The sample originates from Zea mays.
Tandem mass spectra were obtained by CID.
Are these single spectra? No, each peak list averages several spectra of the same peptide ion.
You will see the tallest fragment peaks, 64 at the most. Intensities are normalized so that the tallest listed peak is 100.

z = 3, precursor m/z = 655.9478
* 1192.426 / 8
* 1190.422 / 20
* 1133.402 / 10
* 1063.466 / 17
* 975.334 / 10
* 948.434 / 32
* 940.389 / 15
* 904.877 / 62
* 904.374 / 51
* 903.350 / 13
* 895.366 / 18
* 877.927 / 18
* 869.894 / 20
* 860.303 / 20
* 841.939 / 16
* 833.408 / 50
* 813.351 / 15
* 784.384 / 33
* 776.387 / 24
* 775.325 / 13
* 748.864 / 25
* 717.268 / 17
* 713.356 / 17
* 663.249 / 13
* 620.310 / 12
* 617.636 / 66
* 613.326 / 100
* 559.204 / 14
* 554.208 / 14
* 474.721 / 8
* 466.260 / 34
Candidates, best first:
1. SAEEHYWDDGYFGYVK (99%)
Molecular formula: C92H116N20O29
Share of listed intensity explained: 63%
Cleavages seen: 10 of 15
Order not shown by the fragments: S1-A2, G13-K16
Matched peaks:
* 1192.426 / 8 [unassigned]
* 1190.422 / 20 [b10+]
* 1133.402 / 10 [b9+]
* 1063.466 / 17 [y9+]
* 975.334 / 10 [unassigned]
* 948.434 / 32 [y8+]
* 940.389 / 15 [unassigned]
* 904.877 / 62 [y14++ isotope]
* 904.374 / 51 [y14++]
* 903.350 / 13 [b7+]
* 895.366 / 18 [y14-H2O++]
* 877.927 / 18 [unassigned]
* 869.894 / 20 [unassigned]
* 860.303 / 20 [unassigned]
* 841.939 / 16 [unassigned]
* 833.408 / 50 [y7+]
* 813.351 / 15 [unassigned]
* 784.384 / 33 [unassigned]
* 776.387 / 24 [y6+]
* 775.325 / 13 [y12++]
* 748.864 / 25 [unassigned]
* 717.268 / 17 [b6+]
* 713.356 / 17 [unassigned]
* 663.249 / 13 [unassigned]
* 620.310 / 12 [unassigned]
* 617.636 / 66 [unassigned]
* 613.326 / 100 [y5+]
* 559.204 / 14 [internal EEHY]
* 554.208 / 14 [b5+]
* 474.721 / 8 [y8++]
* 466.260 / 34 [y4+]